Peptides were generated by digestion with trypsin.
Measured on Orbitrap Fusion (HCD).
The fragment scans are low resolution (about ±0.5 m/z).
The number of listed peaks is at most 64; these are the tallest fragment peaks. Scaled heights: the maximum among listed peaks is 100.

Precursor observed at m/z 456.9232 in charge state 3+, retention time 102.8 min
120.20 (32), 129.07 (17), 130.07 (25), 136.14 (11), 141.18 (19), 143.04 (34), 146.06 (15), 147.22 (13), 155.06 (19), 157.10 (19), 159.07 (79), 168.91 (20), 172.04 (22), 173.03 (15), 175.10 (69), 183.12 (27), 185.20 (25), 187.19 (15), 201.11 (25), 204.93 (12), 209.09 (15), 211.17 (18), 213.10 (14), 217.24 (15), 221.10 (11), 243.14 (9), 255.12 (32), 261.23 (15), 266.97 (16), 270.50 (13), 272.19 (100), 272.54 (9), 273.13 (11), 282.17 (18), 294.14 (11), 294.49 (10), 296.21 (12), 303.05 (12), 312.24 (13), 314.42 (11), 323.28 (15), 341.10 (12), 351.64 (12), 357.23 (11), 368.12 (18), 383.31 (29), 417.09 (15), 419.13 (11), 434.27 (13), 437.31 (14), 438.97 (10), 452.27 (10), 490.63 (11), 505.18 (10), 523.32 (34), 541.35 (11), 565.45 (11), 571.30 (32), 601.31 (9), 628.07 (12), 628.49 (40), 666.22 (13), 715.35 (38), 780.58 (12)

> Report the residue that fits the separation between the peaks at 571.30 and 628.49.
The gap comes to 57.19. The residue that fits is glycine (G), residue mass 57.02.

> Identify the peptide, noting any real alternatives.
APITASLSGLWPR 99%

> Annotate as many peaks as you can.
[(157.10, "y1-H2O"), (159.07, "imm(W)"), (175.10, "y1"), (255.12, "y2-NH3"), (272.19, "y2"), (282.17, "b3"), (383.31, "b4"), (523.32, "b6-H2O"), (541.35, "b6"), (571.30, "y4"), (628.49, "y5"), (715.35, "y6")]